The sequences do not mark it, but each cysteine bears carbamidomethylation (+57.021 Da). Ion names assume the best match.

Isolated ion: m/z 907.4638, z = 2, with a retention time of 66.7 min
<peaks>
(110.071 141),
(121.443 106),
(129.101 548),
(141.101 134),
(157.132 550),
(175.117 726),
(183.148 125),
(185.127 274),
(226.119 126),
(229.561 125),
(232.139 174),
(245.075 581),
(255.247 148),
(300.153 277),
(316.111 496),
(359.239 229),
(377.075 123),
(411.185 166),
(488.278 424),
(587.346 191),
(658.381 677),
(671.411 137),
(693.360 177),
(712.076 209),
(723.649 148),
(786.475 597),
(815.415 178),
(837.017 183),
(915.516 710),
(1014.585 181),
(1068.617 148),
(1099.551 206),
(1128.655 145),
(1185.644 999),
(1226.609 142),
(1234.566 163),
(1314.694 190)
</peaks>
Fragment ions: 175.12: y1, 359.24: y3, 488.28: y4, 587.35: y5, 658.38: y6, 786.48: y7, 915.52: y8, 1014.59: y9, 1185.64: y11, 1314.69: y12, 693.36: y13++, 185.13: b2, 300.15: b3, 411.19: b4-H2O, 157.13: a2, 245.08: internal DE, 316.11: internal DEA
Suggested sequence: ALDEAEGNVEKAVEALR
Reliability: secure, 99%
Other candidates: none
Modifications: none | Chemical formula: C76H128N22O29 | Mass error: -4.8 ppm | Share of listed intensity explained: 69% | Protein match: Elongation factor Ts (tsf, O31213) | Location: 26-42 | Order taken from the database: A1-L2, G7-N8, A15-L16

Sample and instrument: Sample organism: Streptomyces coelicolor A3(2). Proteolytic enzyme: trypsin. The peptide ions were fragmented by HCD; the mass spectrometer was Q Exactive.